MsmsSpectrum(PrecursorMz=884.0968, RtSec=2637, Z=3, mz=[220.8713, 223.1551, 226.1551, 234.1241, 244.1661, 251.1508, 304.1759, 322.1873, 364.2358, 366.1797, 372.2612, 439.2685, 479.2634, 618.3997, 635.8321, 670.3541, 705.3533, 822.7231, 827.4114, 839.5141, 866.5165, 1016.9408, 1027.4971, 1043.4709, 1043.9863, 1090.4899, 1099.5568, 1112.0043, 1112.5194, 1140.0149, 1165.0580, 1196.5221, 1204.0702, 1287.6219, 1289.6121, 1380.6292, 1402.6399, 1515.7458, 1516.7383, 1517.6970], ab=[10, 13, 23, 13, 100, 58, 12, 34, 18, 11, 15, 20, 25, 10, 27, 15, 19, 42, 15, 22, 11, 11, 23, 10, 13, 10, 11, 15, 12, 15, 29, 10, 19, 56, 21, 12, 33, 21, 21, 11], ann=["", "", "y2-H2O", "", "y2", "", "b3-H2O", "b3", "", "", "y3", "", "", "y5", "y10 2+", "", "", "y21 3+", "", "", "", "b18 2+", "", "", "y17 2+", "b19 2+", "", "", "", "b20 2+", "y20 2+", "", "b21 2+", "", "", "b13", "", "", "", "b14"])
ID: LAHGGQVNLDMEDHRDEDFVKPK
Confidence in the match: good, 85%
Alternative assignments: none close
Modifications: none
Theoretical neutral mass: 2649.2605 Da
Precursor error: +3.0 ppm
Species: Homo sapiens

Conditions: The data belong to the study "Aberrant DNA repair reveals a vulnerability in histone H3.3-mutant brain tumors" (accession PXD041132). Sample: Homo sapiens. Experimental condition: strain: U2OS; material: cells (histone gel bands from total extract). The peptides come from proteins digested with trypsin. MS instrument: Q Exactive HF | fragmentation: HCD.